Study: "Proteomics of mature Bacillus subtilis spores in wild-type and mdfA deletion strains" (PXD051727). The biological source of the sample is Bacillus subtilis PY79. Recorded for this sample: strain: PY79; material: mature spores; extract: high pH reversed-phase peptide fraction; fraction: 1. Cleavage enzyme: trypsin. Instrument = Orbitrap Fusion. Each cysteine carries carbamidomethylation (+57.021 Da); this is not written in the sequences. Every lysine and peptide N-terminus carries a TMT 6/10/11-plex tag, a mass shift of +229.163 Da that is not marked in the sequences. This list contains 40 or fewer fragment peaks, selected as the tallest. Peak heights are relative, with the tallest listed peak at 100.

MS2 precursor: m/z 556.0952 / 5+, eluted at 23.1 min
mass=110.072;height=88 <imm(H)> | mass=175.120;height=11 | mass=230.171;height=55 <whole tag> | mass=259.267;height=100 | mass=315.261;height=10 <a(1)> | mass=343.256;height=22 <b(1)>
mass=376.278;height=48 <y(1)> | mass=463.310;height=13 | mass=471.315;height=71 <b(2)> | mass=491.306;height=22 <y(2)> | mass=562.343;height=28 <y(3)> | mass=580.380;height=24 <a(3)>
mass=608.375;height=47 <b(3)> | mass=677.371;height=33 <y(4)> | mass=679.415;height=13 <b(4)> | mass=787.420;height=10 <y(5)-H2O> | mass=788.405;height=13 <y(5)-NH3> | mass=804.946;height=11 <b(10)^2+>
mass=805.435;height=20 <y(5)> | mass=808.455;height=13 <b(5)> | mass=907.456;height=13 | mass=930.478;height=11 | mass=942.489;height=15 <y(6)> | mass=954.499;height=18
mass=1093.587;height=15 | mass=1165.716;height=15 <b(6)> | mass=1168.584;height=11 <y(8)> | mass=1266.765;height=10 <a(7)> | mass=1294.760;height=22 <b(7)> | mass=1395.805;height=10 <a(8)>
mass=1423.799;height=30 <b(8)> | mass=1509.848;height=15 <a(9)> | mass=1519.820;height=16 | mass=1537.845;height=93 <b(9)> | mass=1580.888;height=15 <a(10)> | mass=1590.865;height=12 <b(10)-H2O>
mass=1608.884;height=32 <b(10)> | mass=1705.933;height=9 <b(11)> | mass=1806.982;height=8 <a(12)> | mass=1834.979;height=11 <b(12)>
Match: IQHAEKEENAPEHQDADK
How sure: firm, 99%
Runners-up: n/a
Modified residues: only the fixed ones | Chemical formula: C110[13C]12H193N30[15N]3O40 | Calculated monoisotopic mass: 2775.4396 Da | Source protein: Uncharacterized metalloprotease YhfN (yhfN, P40769) | Protein positions: 409-426 | Species: Bacillus subtilis | Precursor neutral mass: 2775.440 Da